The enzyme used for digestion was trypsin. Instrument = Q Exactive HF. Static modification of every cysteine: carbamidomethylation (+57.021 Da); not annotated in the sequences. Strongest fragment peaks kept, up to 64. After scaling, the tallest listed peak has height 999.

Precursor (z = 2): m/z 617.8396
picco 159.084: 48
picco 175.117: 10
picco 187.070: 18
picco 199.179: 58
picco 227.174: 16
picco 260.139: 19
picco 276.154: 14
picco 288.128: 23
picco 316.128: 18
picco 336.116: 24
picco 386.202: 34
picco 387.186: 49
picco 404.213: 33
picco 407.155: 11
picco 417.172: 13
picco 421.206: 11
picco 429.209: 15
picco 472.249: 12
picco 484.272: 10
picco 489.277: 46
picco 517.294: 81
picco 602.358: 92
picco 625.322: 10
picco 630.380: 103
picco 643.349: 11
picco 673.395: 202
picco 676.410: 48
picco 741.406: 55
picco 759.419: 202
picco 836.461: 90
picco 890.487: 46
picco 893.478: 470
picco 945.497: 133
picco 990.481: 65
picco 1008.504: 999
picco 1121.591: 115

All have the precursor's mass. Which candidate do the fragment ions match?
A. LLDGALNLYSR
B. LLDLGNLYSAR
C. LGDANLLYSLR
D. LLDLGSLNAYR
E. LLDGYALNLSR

Select E (LLDGYALNLSR).

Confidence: 99%
Interpreted peaks:
1008.504 → y9
893.478 → y8
673.395 → y6
1121.591 → y10
602.358 → y5
836.461 → y7
199.179 → a2
489.277 → y4
336.116 → internal-DGY
227.174 → b2
472.249 → y4-NH3
407.155 → internal-DGYA
175.117 → y1